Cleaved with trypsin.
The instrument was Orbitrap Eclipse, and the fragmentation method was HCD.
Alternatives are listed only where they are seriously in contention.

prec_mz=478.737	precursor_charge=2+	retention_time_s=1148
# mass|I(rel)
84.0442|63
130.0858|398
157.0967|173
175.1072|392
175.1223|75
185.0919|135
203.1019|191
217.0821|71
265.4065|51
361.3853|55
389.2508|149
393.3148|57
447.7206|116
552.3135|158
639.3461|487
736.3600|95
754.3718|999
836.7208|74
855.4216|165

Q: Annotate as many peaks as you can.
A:
389.25	y3
552.31	y4
639.35	y5
754.37	y6
855.42	y7
203.10	b2
736.36	y6-H2O
185.09	b2-H2O
175.11	a2
217.08	int(TD)

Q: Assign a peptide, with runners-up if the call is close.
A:
* TTDSYTLR: 99%